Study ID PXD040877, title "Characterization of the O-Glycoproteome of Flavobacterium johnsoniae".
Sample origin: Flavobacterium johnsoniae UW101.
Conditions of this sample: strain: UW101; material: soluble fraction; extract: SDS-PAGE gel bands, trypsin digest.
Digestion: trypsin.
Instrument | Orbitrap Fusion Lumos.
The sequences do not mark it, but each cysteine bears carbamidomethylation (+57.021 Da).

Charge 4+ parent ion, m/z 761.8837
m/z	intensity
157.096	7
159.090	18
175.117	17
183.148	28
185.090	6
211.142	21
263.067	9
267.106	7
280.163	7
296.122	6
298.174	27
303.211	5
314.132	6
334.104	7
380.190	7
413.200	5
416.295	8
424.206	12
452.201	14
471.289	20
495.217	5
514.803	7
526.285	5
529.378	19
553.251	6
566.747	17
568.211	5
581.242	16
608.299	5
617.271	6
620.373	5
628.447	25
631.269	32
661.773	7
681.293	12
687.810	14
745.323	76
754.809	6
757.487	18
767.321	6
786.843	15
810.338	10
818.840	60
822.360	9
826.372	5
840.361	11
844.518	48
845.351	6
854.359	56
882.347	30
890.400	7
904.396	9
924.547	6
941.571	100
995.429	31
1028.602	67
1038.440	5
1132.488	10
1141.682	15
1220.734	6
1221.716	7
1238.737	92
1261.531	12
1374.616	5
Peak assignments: {"y(1)": 175.117, "y(2)": 303.211, "y(3)": 416.295, "y(4)": 529.378, "y(5)": 628.447, "y(6)": 757.487, "y(7)": 844.518, "y(8)": 941.571, "y(8)^2+": 471.289, "y(9)": 1028.602, "y(9)^2+": 514.803, "y(10)": 1141.682, "y(11)": 1238.737, "b(4)": 452.201, "b(5)": 581.242, "b(6)": 767.321, "b(7)": 882.347, "b(8)": 995.429, "b(9)": 1132.488, "b(9)^2+": 566.747, "b(10)": 1261.531, "b(10)^2+": 631.269, "b(11)": 1374.616, "b(11)^2+": 687.810, "b(12)^2+": 745.323, "b(13)^2+": 818.840, "b(14)^2+": 854.359, "y(8)-17": 924.547, "y(11)-18": 1220.734, "y(11)-17": 1221.716, "b(14)-18^2+": 845.351, "a(4)": 424.206, "a(5)": 553.251, "internal SP-28": 157.096, "internal PL-28": 183.148, "internal SP": 185.090, "internal PL": 211.142, "internal DM[+15.9949]": 263.067, "internal HE": 267.106, "internal PLS-18": 280.163, "internal PSE-18": 296.122, "internal PLS": 298.174, "internal PSE": 314.132, "internal DM[+15.9949]A": 334.104, "internal IHE": 380.190, "internal PSEV": 413.200, "internal DIHE": 495.217, "internal PSEVL": 526.285, "internal HEWD": 568.211, "imm. W": 159.090}
Candidate: GAWHEWDIHEIDM[+15.9949]AVPLSPSEVLLKR
Estimated probability: 0.99
Competing matches: n/a
Mods: oxidation on M13
Precursor error: -5.5 ppm
Share of listed intensity explained: 90%
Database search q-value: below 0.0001
Protein match: Glucosamine-6-phosphate deaminase (nagB, A5FB65)
Observed mass: 3043.506 Da
Order not fixed by the main ion series: G1-H4